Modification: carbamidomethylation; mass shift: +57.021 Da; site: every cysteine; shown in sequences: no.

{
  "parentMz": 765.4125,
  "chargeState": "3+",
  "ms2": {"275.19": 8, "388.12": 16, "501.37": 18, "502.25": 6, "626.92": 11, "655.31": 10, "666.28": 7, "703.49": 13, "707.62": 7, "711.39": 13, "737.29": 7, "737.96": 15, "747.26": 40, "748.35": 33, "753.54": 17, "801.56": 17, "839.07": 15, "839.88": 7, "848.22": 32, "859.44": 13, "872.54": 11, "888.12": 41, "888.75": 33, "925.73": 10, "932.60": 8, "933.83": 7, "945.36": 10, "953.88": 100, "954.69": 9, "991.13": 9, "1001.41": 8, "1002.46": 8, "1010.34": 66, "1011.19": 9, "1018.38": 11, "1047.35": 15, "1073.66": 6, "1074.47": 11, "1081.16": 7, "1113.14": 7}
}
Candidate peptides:
  QLADPAQTVEQAGLANSVIIQK (very likely)
Modified residues: none; Elemental formula: C99H168N28O34; Precursor error: -5.3 ppm; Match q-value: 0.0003; Neutral mass: 2293.216 Da
Explained peaks: 953.88 = b19++, 1010.34 = b20++, 747.26 = b15++, 888.75 = b18-H2O++, 848.22 = b17++, 501.37 = y4, 801.56 = y7, 388.12 = y3, 839.07 = b17-H2O++, 626.92 = b12++, 1074.47 = b21++ or y21-H2O++, 872.54 = y8, 655.31 = b13++, 275.19 = y2, 1001.41 = b20-H2O++, 502.25 = y4 M+1

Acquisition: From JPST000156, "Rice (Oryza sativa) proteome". Taxon: Oryza sativa. Shotgun proteogenomics of undifferentiated cultured rice cells to build a proteome database that maps peptides to the rice genome and finds novel gene features. Tryptic digests were analysed unfractionated or after strong cation exchange or isoelectric focusing fractionation. Tryptic digests of cultured rice cell proteins, optionally fractionated by SCX or IEF; nanoLC-MS/MS on an LTQ Orbitrap hybrid ion trap-orbitrap. The sample: material: undifferentiated cultured cells; extract: tryptic digest; fraction: IEF fraction 1. Digestion was done with trypsin. For these measurements the instrument was LTQ Orbitrap. Fragments were measured at unit resolution, so match them within 0.5 m/z.